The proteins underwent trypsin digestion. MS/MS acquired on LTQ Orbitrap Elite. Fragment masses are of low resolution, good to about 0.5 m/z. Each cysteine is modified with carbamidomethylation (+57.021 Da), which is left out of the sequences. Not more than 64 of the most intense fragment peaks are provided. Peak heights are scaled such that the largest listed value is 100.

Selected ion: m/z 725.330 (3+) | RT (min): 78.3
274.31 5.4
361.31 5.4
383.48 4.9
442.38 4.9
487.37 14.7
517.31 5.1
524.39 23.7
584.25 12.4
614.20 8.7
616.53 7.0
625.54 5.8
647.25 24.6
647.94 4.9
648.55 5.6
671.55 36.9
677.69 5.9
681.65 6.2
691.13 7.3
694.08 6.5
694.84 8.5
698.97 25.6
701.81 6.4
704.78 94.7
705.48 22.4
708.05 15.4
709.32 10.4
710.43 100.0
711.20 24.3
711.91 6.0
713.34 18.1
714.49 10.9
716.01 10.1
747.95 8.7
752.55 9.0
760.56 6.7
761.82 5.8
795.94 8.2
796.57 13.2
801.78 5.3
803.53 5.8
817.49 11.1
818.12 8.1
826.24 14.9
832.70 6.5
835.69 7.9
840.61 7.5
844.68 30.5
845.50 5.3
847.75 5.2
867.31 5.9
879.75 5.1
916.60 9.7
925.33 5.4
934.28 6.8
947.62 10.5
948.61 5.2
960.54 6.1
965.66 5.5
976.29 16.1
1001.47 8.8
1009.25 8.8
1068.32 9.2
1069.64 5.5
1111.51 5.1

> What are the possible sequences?
AWDNPPPFGEFNMFYSVR
Certainty: 99%
Next best: nothing close

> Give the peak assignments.
y2 = 274.31, y3 = 361.31, b4 = 487.37, y4 = 524.39, b5 = 584.25, y10++ = 625.54, y5 = 671.55, y11++ = 698.97, b13++ = 752.55, b7-H2O = 760.56, y13++ = 795.94, b14++ = 826.24, y14++ = 844.68, y7 = 916.60, b10 = 1111.51

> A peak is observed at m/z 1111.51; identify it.
The signal at m/z 1111.51 is annotated b10: the first 10 residues (AWDNPPPFGE), charge 1+.

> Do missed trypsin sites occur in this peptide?
Zero.

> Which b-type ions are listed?
b4, b5, b10, b13 and b14.